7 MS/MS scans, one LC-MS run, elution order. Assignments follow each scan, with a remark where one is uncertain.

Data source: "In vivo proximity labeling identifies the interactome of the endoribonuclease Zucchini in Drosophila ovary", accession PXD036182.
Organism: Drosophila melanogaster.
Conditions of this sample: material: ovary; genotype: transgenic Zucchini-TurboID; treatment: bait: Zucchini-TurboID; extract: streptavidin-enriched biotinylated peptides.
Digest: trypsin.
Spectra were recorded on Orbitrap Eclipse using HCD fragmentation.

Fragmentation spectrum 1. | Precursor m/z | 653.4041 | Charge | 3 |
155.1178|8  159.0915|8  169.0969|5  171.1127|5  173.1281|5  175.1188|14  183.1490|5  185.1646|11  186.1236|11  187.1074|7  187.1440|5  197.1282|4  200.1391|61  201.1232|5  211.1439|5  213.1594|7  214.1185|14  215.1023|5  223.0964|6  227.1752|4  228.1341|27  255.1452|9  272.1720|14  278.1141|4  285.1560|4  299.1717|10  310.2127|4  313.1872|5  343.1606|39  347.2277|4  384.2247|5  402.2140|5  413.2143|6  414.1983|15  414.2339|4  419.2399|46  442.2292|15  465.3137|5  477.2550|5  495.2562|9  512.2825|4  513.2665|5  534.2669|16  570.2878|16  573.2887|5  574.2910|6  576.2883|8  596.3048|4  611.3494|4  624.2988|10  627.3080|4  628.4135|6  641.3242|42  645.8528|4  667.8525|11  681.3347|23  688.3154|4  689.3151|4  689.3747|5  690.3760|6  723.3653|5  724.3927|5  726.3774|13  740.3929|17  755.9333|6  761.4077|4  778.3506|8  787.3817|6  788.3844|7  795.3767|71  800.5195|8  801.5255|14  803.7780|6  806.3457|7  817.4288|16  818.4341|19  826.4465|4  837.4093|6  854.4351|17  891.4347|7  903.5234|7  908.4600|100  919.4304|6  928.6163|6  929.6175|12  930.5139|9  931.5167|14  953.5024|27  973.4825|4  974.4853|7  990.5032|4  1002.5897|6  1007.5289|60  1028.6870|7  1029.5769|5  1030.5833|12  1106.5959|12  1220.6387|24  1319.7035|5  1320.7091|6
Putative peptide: RGAAYGIAGIVKGLGILSLK with an M+1 precursor, probability 40%
Fragment annotation: [(347.23, "y3"), (576.29, "b6"), (689.37, "b7"), (690.38, "b7 13C"), (800.52, "y8"), (801.53, "y8 13C"), (817.43, "b9"), (818.43, "b9 13C"), (928.62, "y9"), (929.62, "y9 13C"), (930.51, "b10"), (931.52, "b10 13C"), (1029.58, "b11"), (1030.58, "b11 13C")]

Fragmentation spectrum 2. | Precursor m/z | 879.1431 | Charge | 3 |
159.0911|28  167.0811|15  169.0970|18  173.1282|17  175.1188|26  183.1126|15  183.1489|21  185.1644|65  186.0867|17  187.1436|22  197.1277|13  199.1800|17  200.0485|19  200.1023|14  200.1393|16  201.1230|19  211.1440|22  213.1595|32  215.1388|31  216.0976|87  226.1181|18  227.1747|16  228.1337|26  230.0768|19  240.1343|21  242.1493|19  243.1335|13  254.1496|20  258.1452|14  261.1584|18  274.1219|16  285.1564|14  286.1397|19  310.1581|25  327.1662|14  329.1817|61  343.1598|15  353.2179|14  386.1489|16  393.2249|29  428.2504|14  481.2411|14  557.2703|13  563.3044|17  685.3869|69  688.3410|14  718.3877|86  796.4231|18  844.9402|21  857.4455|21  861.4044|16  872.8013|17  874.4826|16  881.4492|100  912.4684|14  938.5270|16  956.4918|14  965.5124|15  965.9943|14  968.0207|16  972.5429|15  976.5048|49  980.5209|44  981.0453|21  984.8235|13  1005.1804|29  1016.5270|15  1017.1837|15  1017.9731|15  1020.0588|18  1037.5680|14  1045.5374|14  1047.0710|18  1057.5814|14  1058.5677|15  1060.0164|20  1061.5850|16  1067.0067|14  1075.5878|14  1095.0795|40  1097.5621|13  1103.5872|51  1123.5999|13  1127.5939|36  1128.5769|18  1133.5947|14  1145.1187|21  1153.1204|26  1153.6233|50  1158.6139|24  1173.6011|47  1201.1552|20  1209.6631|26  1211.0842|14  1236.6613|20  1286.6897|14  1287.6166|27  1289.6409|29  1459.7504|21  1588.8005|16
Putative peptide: SQLVNMSTVLTRAVSIVYPNRER with an M+2 precursor, probability 70%
Fragment annotation: [(175.12, "y1"), (216.10, "b2"), (240.13, "int. AVS-H2O"), (258.15, "int. AVS"), (329.18, "b3"), (428.25, "b4"), (557.27, "y4-NH3"), (861.40, "b8"), (872.80, "prec-NH3+++"), (972.54, "y17-NH3++"), (981.05, "y17++"), (1037.57, "y18-H2O++"), (1095.08, "y19-NH3++"), (1103.59, "y19++"), (1133.59, "y9"), (1153.12, "y20++"), (1153.62, "y20++ 13C"), (1201.16, "y21-NH3++"), (1209.66, "y21++"), (1286.69, "y11-NH3")]

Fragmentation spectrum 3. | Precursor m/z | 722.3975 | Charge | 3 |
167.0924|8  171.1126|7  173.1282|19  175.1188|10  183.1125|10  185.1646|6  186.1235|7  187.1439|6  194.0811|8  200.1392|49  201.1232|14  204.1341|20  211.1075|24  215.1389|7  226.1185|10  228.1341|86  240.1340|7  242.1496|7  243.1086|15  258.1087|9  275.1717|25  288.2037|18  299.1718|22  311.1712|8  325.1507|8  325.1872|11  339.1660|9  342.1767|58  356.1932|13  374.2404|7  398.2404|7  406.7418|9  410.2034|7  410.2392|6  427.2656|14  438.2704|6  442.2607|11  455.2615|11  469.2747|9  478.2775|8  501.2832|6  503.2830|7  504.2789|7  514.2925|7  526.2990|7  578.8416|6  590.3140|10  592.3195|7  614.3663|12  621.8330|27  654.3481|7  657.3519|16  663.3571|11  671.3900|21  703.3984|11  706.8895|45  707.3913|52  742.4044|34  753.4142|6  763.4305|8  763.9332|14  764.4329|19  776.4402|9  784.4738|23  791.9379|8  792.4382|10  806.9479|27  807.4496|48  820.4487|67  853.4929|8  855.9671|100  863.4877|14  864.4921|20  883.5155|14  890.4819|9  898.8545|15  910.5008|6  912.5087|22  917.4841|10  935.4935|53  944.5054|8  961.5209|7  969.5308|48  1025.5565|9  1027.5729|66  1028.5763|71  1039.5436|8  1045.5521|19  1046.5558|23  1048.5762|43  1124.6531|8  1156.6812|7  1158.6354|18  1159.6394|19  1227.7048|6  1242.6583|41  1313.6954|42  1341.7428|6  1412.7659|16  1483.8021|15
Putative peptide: VQNIAGVAVAH(cam)INGFISELR, probability 90%
PTMs: carbamidomethylation on H11; Chemical formula: C96H157N29O28; Calculated mass: 2164.1753 Da
Fragment annotation: [(171.11, "int. VA"), (173.13, "int. IS-CO"), (175.12, "y1"), (183.11, "int. IS-H2O"), (200.14, "a2"), (201.12, "int. IS"), (211.11, "b2-NH3"), (228.13, "b2"), (242.15, "int. IAG"), (243.11, "int. QN"), (288.20, "y2"), (299.17, "int. NIA"), (325.15, "b3-NH3"), (342.18, "b3"), (356.19, "int. QNI"), (427.27, "a4"), (455.26, "b4"), (478.28, "int. VAH(cam)I"), (504.28, "y4"), (526.30, "b5"), (621.83, "y10++"), (657.35, "y11++"), (706.89, "y12++"), (707.39, "y12++ 13C"), (742.40, "y13++"), (764.43, "y6"), (791.94, "y14++"), (792.44, "y14++ 13C"), (820.45, "y15++"), (855.97, "y16++"), (912.51, "y17++"), (917.48, "y8-H2O"), (935.49, "y8"), (969.53, "y18++"), (1048.58, "y9"), (1242.66, "y10"), (1313.70, "y11"), (1412.77, "y12"), (1483.80, "y13")]

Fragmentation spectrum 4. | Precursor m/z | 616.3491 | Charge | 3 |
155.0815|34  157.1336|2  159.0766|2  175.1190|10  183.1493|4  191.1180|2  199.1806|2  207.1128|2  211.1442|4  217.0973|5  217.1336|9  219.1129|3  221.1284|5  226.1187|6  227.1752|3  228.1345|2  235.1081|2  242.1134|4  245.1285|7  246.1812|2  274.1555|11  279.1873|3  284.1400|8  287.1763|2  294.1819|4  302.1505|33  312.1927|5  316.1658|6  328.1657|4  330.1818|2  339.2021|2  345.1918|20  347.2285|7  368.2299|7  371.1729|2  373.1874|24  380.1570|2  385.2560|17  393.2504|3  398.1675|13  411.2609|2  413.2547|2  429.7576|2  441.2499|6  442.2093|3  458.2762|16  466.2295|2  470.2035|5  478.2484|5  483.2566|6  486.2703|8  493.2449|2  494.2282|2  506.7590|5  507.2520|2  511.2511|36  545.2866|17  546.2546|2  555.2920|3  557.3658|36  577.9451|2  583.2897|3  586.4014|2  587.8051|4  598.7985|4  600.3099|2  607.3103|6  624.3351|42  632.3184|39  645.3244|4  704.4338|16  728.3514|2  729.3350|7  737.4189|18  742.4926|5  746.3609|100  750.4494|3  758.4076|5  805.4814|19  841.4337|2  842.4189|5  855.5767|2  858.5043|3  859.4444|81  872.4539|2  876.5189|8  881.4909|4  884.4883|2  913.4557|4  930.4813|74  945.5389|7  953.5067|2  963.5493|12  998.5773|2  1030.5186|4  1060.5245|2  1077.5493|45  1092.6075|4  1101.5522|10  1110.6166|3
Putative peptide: (cam)-DPQILLFSATFPLTVK, probability 70%
Fragment annotation: [(242.11, "a2"), (246.18, "y2"), (279.19, "y5++"), (294.18, "int. PLT-H2O"), (312.19, "int. PLT"), (339.20, "int. PQI"), (347.23, "y3"), (380.16, "b3-H2O"), (398.17, "b3"), (411.26, "int. PLTV"), (429.76, "y8-H2O++"), (483.26, "a4"), (493.24, "b4-H2O"), (494.23, "b4-NH3"), (511.25, "b4"), (557.37, "y5"), (607.31, "b5-NH3"), (624.34, "b5"), (704.43, "y6"), (737.42, "b6"), (805.48, "y7"), (858.50, "y8-H2O"), (876.52, "y8"), (884.49, "b7"), (945.54, "y9-H2O"), (953.51, "b8-H2O"), (963.55, "y9"), (1092.61, "y10-H2O"), (1110.62, "y10")]

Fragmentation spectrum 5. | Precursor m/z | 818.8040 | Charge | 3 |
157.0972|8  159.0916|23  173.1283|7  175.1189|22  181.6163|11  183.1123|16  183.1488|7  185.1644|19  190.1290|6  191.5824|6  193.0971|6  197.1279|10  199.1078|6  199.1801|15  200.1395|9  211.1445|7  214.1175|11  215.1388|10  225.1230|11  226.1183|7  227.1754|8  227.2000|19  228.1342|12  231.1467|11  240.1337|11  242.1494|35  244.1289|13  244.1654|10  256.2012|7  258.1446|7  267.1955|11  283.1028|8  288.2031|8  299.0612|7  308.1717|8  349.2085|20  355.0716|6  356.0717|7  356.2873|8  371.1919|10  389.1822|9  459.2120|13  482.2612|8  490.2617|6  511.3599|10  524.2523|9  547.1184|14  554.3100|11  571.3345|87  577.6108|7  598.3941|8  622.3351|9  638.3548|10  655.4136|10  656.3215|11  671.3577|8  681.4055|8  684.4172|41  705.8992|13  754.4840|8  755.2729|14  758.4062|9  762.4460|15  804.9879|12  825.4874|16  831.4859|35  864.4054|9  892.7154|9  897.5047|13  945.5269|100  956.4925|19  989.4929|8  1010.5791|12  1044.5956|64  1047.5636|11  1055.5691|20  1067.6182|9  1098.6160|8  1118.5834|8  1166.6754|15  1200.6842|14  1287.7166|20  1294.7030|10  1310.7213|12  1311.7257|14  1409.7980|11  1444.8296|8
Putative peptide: LQEEGVKLIGVSGVVNFLPWLR with an M+1 precursor, probability 99%
PTMs: none; Chemical formula: C115H185N29O30; Calculated mass: 2452.3842 Da; Species: Drosophila melanogaster
Fragment annotation: [(157.10, "int. GV"), (159.09, "immonium W"), (175.12, "y1"), (183.15, "int. LP-CO"), (199.18, "int. LI-CO"), (211.14, "int. LP"), (214.12, "int. VN"), (225.12, "b2-NH3"), (226.12, "int. GVS-H2O"), (227.18, "int. LI"), (242.15, "b2"), (244.13, "int. GVS"), (288.20, "y2"), (371.19, "b3"), (554.31, "y4-NH3"), (571.33, "y4"), (656.32, "b6"), (684.42, "y5"), (831.49, "y6"), (897.50, "b8"), (945.53, "y7"), (1010.58, "b9"), (1044.60, "y8"), (1166.68, "b11"), (1200.68, "y10"), (1287.72, "y11"), (1310.72, "b13"), (1311.73, "b13 13C"), (1409.80, "b14")]

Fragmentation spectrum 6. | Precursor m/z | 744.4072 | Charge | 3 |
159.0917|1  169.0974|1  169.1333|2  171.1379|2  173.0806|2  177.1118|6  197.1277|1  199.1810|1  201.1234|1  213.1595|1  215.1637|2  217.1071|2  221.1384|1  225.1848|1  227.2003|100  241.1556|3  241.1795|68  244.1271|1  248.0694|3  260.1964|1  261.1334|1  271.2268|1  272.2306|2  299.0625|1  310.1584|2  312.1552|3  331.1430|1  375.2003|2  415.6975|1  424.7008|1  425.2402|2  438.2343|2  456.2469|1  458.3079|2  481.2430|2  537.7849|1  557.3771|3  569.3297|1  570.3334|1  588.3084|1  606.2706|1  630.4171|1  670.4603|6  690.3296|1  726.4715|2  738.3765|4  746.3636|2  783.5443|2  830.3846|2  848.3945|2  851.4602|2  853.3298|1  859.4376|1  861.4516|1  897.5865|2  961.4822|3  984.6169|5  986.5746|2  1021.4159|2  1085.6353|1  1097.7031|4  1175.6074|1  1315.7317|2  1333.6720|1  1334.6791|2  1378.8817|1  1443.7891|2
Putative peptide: MAQFGASC(cam)PALLSNILVLLGR, probability 90%
PTMs: carbamidomethylation on C8; Chemical formula: C99H167N27O27S2; Calculated mass: 2230.1966 Da
Fragment annotation: [(331.14, "b3"), (458.31, "y4"), (557.38, "y5"), (606.27, "b6"), (670.46, "y6"), (783.54, "y7"), (853.33, "b8"), (897.59, "y8"), (984.62, "y9"), (1021.42, "b10"), (1097.70, "y10"), (1378.88, "y13")]

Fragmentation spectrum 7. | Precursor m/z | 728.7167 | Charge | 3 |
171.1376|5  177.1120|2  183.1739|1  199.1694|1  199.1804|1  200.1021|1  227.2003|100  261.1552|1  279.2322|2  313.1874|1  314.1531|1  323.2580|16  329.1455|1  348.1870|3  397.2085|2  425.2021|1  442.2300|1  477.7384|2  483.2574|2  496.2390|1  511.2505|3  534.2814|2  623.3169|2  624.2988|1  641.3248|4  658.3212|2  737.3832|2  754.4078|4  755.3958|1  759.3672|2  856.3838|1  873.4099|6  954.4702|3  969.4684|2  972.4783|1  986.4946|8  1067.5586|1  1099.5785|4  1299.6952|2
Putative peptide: QAEIAQLMSLIINTFYSNK, probability 99%
PTMs: none; Chemical formula: C98H158N24O30S; Calculated mass: 2183.1296 Da; Species: Drosophila melanogaster
Fragment annotation: [(200.10, "b2"), (261.16, "y2"), (313.19, "int. IAQ"), (329.15, "b3"), (348.19, "y3"), (425.20, "b4-NH3"), (442.23, "b4"), (496.24, "b5-NH3"), (511.25, "y4"), (623.32, "b6-H2O"), (624.30, "b6-NH3"), (641.32, "b6"), (658.32, "y5"), (737.38, "b7-NH3"), (754.41, "b7"), (759.37, "y6"), (856.38, "y7-NH3"), (873.41, "y7"), (954.47, "b9-H2O"), (969.47, "y8-NH3"), (972.48, "b9"), (986.49, "y8"), (1067.56, "b10-H2O"), (1099.58, "y9"), (1299.70, "y11")]